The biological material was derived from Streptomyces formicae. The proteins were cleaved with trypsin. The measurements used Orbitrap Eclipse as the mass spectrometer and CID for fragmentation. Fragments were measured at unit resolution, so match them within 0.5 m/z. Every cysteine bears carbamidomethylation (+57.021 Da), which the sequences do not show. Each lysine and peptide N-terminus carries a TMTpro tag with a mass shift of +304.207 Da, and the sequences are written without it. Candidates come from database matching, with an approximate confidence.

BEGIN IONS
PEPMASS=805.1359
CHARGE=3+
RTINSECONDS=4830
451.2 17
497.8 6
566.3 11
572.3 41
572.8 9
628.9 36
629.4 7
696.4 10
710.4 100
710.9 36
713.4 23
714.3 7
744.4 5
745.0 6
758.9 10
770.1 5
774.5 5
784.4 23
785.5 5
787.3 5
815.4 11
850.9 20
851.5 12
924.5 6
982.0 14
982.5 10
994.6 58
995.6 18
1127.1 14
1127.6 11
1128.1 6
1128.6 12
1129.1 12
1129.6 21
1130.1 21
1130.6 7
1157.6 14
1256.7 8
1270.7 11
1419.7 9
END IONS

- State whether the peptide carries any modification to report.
  None to report.

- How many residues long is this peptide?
  It has 12 residues.

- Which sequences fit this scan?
  1. KYQDIYPIAFDK (firm)

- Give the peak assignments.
  b6^2 = 710.4, y6 = 994.6, b4^2 = 572.3, b5^2 = 628.9, y3 = 713.4, y4 = 784.4, b9^2 = 850.9, y6 M+1 = 995.6, y1 = 451.2, b11^2 = 982.0, y7 = 1157.6, b8^2 = 815.4, y2 = 566.3, y8 = 1270.7, b7^2 = 758.9, y3-NH3 = 696.4, b6 = 1419.7, b5 = 1256.7, y3 M+1 = 714.3, y6^2 = 497.8, b10^2 = 924.5, y4 M+1 = 785.5

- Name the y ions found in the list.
  y1, y2, y3, y4, y6, y7 and y8.